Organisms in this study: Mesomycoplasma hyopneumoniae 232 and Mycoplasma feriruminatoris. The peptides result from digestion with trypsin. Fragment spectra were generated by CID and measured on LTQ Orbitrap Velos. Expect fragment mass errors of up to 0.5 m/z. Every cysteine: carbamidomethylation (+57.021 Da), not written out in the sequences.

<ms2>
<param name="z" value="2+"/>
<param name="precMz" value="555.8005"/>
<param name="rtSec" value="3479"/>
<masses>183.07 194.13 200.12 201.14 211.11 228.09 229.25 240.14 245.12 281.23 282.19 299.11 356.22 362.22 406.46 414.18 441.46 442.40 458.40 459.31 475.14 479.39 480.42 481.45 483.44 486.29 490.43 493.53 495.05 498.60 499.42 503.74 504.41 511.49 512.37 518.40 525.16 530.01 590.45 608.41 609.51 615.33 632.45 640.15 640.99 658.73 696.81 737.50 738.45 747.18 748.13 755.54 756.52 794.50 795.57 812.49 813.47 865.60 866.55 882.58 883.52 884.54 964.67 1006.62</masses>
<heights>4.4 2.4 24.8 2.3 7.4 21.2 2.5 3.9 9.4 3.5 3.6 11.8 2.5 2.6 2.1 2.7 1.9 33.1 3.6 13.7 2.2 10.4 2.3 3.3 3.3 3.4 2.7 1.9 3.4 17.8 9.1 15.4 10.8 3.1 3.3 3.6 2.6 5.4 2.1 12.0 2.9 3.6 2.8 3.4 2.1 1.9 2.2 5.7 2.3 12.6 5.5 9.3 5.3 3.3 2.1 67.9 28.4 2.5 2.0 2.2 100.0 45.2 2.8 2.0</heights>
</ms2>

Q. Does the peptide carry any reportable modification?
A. No modification to report.

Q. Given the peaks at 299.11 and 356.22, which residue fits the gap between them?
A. Here the gap is 57.11, a match for glycine (G) with its residue mass of 57.02.

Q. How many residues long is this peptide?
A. The peptide is 10 residues long.

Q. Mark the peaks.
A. 479.39 -> y4 | 608.41 -> y5 | 755.54 -> y6 | 812.49 -> y7 | 883.52 -> y8 | 442.40 -> y8++ | 228.09 -> b2 | 299.11 -> b3 | 356.22 -> b4 | 632.45 -> b6 | 964.67 -> b9 | 590.45 -> y5-H2O | 737.50 -> y6-H2O | 794.50 -> y7-H2O | 865.60 -> y8-H2O | 211.11 -> b2-NH3 | 281.23 -> b3-H2O | 282.19 -> b3-NH3 | 486.29 -> b5-NH3 | 615.33 -> b6-NH3 | 200.12 -> a2 | 480.42 -> y4 13C | 609.51 -> y5 13C | 756.52 -> y6 13C | 813.47 -> y7 13C | 884.54 -> y8 13C

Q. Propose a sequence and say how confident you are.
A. NLAGFEFGKK, probability 99%

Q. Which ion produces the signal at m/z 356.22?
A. The m/z 356.22 peak is b4, meaning the first 4 residues (NLAG), charge 1+.

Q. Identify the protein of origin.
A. ABC transporter substrate-binding protein PnrA-like domain-containing protein (mhp623, Q5ZZT4, Mesomycoplasma hyopneumoniae), residues 360 to 369.